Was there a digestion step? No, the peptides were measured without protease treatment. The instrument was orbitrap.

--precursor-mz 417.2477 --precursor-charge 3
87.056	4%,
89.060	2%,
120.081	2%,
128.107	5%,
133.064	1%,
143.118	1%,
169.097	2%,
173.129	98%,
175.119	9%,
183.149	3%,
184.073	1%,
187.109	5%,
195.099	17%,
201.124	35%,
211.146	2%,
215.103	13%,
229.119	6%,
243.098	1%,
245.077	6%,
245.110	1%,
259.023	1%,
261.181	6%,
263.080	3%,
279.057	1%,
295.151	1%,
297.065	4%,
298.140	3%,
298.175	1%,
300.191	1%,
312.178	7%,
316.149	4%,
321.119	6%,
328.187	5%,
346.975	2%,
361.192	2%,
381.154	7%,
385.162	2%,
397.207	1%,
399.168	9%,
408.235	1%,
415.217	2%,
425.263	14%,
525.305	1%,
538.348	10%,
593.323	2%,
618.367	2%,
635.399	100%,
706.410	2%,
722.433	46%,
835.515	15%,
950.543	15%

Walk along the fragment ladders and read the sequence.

The precursor at m/z 417.2477, charge 3+, has a neutral mass of 1248.721 Da.

y series, read from the C-terminus, beginning at water plus a proton (19.018):
y1 175.119: +156.101 = R
y2 312.178: +137.059 = H
y3 425.263: +113.085 = L/I
y4 538.348: +113.085 = L/I
y5 635.399: +97.051 = P
y6 722.433: +87.034 = S
y7 835.515: +113.082 = L/I
y8 950.543: +115.028 = D
The gap from the last y ion to the whole peptide (MH+) is 299.19, which corresponds to a gap, not read here

Beginning at a proton (1.007), read the b ions from the N-terminus:
b2 201.124: +200.117 = maybe L/I + S, or T + V; order not shown
b3 300.191: +99.067 = V
b4 415.217: +115.026 = D

That gives {200.117}VDLSPLLHR; these steps do not settle the rest. Mass does not tell L from I, so L stands for either.

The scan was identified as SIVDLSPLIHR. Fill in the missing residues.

200.117 Da is SI, whose residues add up to 200.116.
The peptide's calculated mass is 1248.719 Da.

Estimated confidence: 99%
Marked peaks: 175.119 y1, 312.178 y2, 425.263 y3, 538.348 y4, 635.399 y5, 722.433 y6, 835.515 y7, 950.543 y8, 525.305 y9++, 201.124 b2, 300.191 b3, 415.217 b4, 295.151 y2-NH3, 408.235 y3-NH3, 618.367 y5-NH3, 397.207 b4-H2O, 173.129 a2, 183.149 internal PL-CO, 187.109 internal VD-CO, 211.146 internal PL, 215.103 internal VD, 229.119 internal DL, 298.140 internal DLS-H2O, 298.175 internal LSP, 316.149 internal DLS, 328.187 internal IVD